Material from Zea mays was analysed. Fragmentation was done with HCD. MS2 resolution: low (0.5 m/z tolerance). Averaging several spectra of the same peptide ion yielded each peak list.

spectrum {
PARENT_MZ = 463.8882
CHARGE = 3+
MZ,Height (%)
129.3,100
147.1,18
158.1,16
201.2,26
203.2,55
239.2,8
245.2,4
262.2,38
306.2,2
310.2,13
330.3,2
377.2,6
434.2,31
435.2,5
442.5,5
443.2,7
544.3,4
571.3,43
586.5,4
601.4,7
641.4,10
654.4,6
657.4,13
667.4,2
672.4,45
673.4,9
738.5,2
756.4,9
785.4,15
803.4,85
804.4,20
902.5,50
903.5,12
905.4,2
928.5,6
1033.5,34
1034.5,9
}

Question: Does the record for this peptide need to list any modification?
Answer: No modification to report.

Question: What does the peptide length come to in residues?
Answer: A total of 13 residues.

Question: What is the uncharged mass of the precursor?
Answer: Take the m/z, subtract 1.00728, multiply what remains by 3, and you get 1388.643 Da.

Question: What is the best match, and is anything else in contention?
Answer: SIGVMVMTHGDDK
Confidence: 99%
Next best: none

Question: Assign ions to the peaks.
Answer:
147.1: y1
262.2: y2
377.2: y3
434.2: y4
571.3: y5
672.4: y6
803.4: y7
902.5: y8
1033.5: y9
201.2: b2
245.2: y2-NH3
654.4: y6-H2O
785.4: y7-H2O
586.5: y11-H2O++
928.5: a9
435.2: y4 isotope
673.4: y6 isotope
804.4: y7 isotope
903.5: y8 isotope
1034.5: y9 isotope